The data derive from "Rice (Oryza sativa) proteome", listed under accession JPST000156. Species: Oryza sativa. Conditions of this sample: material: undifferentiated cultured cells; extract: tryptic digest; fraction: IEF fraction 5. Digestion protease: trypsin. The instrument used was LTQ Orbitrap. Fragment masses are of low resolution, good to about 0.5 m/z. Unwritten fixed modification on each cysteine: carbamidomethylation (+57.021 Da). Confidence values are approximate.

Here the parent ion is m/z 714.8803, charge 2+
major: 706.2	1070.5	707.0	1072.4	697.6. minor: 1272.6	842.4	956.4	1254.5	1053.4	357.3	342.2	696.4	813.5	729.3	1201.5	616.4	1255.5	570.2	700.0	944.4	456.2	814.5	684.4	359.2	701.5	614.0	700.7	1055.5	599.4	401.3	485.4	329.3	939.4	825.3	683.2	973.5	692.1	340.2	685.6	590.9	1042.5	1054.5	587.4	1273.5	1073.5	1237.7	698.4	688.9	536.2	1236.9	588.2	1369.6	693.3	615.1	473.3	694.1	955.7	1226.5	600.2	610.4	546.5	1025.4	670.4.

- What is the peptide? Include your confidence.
  RAEQMLINNPSR
ID confidence: secure
Other possibilities: -

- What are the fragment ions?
  706.2	precursor-H2O++
1070.5	b9+
1072.4	y9+
1272.6	y11+
842.4	b7+
956.4	b8+
1053.4	b9-NH3+
813.5	y7+
729.3	b6+
1201.5	y10+
570.2	y5-NH3+
944.4	y8+
456.2	y4-NH3+
359.2	y3+
1055.5	y9-NH3+
939.4	b8-NH3+
825.3	b7-NH3+
1273.5	y11+ isotope
1073.5	y9+ isotope

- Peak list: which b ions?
  b6, b7, b8 and b9.